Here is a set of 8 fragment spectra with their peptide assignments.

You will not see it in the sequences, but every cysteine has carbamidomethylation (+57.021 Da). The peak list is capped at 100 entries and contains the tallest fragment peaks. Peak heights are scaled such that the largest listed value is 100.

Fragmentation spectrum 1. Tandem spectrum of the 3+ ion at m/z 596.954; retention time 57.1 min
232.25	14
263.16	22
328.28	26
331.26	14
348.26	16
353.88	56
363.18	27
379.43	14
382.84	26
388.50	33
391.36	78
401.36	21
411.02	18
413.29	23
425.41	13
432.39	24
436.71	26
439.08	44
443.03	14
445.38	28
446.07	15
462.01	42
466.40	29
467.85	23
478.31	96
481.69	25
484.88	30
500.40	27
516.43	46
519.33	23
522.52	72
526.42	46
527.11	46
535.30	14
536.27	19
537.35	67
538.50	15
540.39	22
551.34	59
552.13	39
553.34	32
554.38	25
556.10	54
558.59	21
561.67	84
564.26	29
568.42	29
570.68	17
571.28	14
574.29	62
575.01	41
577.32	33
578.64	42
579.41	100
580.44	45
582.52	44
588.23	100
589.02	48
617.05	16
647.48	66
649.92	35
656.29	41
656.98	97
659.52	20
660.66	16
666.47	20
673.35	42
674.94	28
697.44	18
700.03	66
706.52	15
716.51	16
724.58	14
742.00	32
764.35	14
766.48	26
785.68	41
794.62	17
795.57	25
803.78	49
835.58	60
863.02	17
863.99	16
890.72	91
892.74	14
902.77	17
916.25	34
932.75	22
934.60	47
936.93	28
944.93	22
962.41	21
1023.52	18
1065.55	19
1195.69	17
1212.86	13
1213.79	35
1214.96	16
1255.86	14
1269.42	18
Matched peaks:
  391.36 y_3
  478.31 y_4
  577.32 y_5
  724.58 y_6
  535.30 y_9^2
  617.05 y_10^2
  666.47 y_11^2
  835.58 b_8
  934.60 b_9
  467.85 b_9^2
  1065.55 b_10
  1212.86 b_11
  656.29 b_12^2
  700.03 b_13^2
  706.52 y_6-H2O
Proposed sequence: ALDGTVYDVMFVSTDR - near certain

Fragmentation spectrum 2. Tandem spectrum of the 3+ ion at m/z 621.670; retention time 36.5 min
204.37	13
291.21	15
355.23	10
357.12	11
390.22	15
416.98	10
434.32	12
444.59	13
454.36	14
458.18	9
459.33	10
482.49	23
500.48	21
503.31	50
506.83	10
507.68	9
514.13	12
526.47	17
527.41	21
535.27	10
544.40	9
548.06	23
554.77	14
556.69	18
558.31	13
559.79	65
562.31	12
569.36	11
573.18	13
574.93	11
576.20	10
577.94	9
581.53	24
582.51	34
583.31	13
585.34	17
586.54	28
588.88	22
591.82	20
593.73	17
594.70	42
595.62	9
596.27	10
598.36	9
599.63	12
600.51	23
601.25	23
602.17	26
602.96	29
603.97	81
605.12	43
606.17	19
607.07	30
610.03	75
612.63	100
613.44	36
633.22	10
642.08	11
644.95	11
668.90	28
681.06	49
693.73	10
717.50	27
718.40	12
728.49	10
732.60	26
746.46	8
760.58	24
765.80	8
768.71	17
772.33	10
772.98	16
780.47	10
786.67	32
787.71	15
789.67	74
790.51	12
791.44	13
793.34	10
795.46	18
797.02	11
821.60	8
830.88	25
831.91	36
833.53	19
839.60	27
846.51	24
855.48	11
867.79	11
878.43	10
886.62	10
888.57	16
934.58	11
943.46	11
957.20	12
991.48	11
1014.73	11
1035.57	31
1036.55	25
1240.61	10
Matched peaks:
  204.37 y_2
  291.21 y_3
  390.22 y_4
  503.31 y_5
  717.50 y_7
  1035.57 y_10
  582.51 y_11^2
  732.60 y_14^2
  789.67 y_15^2
  559.79 y_16^3
  681.06 b_13^2
  786.67 b_15^2
  718.40 y_7 13C
  1036.55 y_10 13C
Proposed sequence: GEVNKTAKGFNVDLVSGK - near certain

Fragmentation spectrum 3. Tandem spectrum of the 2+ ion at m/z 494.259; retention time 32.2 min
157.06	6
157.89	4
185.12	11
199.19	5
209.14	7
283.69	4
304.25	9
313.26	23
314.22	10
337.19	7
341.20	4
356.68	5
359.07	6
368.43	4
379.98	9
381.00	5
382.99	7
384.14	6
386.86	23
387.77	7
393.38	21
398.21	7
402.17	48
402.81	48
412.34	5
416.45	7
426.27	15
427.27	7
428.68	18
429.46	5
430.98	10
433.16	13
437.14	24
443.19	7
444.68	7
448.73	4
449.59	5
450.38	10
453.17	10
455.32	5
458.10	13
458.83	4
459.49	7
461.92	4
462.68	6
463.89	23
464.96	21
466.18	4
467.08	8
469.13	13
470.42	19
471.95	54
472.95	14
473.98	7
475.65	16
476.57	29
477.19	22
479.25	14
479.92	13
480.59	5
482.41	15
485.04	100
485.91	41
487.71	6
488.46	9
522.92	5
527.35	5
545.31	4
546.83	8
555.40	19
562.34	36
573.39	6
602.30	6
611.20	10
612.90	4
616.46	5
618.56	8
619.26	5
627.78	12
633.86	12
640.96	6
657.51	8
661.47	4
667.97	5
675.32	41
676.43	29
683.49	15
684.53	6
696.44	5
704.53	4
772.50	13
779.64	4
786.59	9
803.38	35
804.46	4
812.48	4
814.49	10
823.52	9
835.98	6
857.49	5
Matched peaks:
  304.25 y_2
  433.16 y_3
  562.34 y_4
  675.32 y_5
  803.38 y_6
  402.17 y_6^2
  185.12 b_2
  313.26 b_3
  426.27 b_4
  555.40 b_5
  527.35 a_5
  485.04 p-H2O^2
  804.46 y_6 13C
Proposed sequence: ALQLEEER - very likely

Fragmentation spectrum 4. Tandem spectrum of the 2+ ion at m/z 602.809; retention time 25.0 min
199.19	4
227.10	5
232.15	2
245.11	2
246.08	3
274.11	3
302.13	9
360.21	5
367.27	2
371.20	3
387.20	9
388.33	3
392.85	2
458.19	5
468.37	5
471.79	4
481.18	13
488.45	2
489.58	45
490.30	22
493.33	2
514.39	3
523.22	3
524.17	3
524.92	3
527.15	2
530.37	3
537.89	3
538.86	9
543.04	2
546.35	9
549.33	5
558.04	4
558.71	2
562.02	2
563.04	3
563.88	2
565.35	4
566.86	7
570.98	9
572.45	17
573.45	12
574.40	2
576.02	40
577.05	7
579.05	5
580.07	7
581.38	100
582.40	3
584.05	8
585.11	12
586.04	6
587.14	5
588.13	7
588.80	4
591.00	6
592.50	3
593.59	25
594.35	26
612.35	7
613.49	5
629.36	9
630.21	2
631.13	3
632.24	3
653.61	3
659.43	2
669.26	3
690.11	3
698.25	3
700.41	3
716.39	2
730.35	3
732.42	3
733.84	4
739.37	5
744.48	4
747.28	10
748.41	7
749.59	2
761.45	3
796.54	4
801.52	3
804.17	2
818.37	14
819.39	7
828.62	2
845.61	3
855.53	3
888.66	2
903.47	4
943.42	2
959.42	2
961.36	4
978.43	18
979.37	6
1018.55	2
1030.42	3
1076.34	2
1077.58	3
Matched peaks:
  246.08 y_2
  360.21 y_3
  576.02 y_5
  818.37 y_7
  978.43 y_8
  489.58 y_8^2
  546.35 y_9^2
  227.10 b_2
  387.20 b_3
  629.36 b_5
  716.39 b_6
  959.42 b_8
  1030.42 b_9
  612.35 b_5-NH3
  199.19 a_2
  593.59 p-H2O^2
  388.33 b_3 13C
  577.05 y_5 13C
  630.21 b_5 13C
  819.39 y_7 13C
  979.37 y_8 13C
Proposed sequence: ILCNKSENAR - near certain

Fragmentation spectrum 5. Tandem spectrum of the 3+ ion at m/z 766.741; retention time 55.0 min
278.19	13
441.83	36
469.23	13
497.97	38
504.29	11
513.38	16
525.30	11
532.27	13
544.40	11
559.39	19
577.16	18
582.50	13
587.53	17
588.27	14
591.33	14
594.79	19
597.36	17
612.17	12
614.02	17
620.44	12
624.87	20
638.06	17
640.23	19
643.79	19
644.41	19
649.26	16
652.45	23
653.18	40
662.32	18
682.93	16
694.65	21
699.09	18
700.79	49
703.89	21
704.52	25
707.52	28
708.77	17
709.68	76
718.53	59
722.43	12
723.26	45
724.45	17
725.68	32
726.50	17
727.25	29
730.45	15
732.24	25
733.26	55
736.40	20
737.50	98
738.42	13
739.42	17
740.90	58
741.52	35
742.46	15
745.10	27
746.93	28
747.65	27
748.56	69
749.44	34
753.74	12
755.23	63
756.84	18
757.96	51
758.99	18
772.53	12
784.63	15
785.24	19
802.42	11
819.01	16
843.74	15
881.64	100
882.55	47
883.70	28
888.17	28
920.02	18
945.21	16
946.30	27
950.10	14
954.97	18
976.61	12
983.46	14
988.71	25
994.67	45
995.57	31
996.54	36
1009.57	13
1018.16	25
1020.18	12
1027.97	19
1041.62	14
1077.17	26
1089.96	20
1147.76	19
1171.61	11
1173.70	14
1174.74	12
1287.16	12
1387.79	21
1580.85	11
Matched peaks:
  718.53 y_6
  881.64 y_7
  994.67 y_8
  497.97 y_8^2
  704.52 y_12^2
  755.23 y_13^2
  819.01 y_15^2
  954.97 y_18^2
  983.46 y_19^2
  591.33 b_6
  662.32 b_7
  653.18 b_14^2
  709.68 b_15^2
  1580.85 b_16
  976.61 y_8-H2O
  772.53 b_9-H2O
  587.53 b_13-H2O^2
  700.79 b_15-H2O^2
  882.55 y_7 13C
  995.57 y_8 13C
Proposed sequence: FVSGSLAGATAQTIIYPM(+15.99)EVVK - very likely

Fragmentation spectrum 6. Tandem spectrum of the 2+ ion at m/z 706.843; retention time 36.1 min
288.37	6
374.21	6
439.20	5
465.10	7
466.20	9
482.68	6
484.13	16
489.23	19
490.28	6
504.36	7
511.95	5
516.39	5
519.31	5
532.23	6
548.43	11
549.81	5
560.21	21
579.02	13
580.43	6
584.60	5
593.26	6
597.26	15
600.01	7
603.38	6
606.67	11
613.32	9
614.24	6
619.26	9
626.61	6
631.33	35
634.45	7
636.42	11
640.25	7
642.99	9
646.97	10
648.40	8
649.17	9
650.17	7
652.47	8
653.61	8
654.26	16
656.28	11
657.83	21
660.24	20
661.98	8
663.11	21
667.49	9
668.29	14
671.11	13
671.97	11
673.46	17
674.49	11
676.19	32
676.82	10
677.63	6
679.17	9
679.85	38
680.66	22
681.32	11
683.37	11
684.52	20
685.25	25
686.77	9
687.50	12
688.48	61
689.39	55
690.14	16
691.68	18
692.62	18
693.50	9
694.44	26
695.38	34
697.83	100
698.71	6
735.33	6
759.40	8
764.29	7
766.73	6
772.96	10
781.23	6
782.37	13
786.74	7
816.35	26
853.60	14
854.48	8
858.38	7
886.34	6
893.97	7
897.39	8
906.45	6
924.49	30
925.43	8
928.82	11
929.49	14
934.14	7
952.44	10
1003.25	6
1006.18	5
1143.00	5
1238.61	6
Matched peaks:
  374.21 y_3
  489.23 y_4
  560.21 y_5
  631.33 y_6
  759.40 y_8
  816.35 y_9
  929.49 y_10
  484.13 b_5
  597.26 b_6
  654.26 b_7
  782.37 b_9
  924.49 b_11
  1238.61 b_14
  613.32 y_6-H2O
  685.25 y_7-NH3
  466.20 b_5-H2O
  764.29 b_9-H2O
  906.45 b_11-H2O
  697.83 p-H2O^2
  490.28 y_4 13C
  925.43 b_11 13C
Proposed sequence: (-17.03)-QAETALGGAAADAQR - near certain

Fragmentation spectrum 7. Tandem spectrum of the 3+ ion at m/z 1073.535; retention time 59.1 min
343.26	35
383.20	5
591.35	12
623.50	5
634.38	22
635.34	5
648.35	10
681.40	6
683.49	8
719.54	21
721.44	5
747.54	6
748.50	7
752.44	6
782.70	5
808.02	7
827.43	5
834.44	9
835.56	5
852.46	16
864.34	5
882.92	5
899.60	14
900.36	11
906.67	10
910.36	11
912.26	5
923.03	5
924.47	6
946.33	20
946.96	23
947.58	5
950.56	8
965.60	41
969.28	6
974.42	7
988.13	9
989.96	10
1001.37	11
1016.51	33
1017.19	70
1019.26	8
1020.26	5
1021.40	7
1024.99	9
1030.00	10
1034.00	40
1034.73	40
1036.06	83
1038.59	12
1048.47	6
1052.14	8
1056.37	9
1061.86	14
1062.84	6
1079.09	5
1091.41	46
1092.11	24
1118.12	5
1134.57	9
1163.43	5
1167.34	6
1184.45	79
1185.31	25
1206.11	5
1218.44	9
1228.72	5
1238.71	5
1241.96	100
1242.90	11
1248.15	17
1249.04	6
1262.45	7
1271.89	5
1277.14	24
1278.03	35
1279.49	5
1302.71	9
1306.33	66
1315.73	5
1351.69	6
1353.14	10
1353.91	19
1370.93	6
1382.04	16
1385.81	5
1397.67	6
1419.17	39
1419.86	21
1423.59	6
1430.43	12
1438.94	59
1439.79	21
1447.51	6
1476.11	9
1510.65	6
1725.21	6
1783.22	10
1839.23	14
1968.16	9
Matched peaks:
  343.26 y_3
  683.49 y_12^2
  899.60 y_16^2
  1034.00 y_19^2
  1091.41 y_21^2
  1184.45 y_23^2
  1241.96 y_24^2
  1277.14 y_25^2
  1419.17 y_28^2
  946.33 y_28^3
  1447.51 y_29^2
  965.60 y_29^3
  1476.11 y_30^2
  1016.51 y_31^3
  383.20 b_6
  852.46 b_11
  1038.59 b_13
  1438.94 b_31^2
  591.35 b_8-H2O
  648.35 b_9-H2O
  834.44 b_11-H2O
  1134.57 b_15-H2O
  835.56 b_11-H2O 13C
Proposed sequence: GGGPGGPEGADGEGGPATALTFLYLPRPPADPAR - very likely

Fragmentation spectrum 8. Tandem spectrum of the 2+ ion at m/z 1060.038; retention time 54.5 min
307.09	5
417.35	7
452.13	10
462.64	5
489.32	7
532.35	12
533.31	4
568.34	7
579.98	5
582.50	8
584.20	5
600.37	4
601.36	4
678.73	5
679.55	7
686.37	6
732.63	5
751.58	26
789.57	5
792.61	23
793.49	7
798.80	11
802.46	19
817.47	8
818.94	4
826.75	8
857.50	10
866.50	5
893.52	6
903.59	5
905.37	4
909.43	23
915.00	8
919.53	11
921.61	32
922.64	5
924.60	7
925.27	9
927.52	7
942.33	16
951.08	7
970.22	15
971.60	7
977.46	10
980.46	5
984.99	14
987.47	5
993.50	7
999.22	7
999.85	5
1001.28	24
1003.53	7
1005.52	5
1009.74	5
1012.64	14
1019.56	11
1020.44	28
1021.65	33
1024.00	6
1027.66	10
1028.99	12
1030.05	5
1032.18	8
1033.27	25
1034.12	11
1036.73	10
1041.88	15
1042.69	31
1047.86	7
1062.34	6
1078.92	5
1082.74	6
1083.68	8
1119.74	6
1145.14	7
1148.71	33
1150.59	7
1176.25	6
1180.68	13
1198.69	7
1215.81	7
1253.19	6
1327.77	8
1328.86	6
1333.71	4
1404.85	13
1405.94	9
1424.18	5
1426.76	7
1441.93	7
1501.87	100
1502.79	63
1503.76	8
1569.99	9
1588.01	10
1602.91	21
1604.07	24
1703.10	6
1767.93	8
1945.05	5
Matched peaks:
  417.35 y_3
  532.35 y_4
  679.55 y_5
  792.61 y_6
  921.61 y_7
  1020.44 y_8
  1148.71 y_9
  1404.85 y_11
  1501.87 y_12
  751.58 y_12^2
  1602.91 y_13
  909.43 y_15^2
  971.60 b_9
  1198.69 b_11
  1327.77 b_12
  1588.01 b_14
  1945.05 b_17
  903.59 y_7-H2O
  600.37 b_6-H2O
  601.36 b_6-NH3
  1082.74 b_10-NH3
  1180.68 b_11-H2O
  1569.99 b_14-H2O
  489.32 a_5
  533.31 y_4 13C
  793.49 y_6 13C
  922.64 y_7 13C
  1328.86 b_12 13C
  1405.94 y_11 13C
  1502.79 y_12 13C
  1604.07 y_13 13C
Proposed sequence: LSTSQTPQQQVELFDLER - near certain

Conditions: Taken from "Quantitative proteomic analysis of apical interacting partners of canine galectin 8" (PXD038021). Derived from Canis lupus familiaris. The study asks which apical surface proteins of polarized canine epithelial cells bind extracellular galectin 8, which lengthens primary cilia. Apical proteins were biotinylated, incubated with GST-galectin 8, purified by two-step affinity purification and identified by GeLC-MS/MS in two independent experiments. Sample conditions: treatment: GST-galectin 8 pull-down; extract: apical biotinylation and two-step affinity purification. Cleaved with trypsin. The spectra come from LTQ Orbitrap Elite, and fragmentation was by CID. Low-resolution MS/MS; allow 0.5 m/z on fragment masses.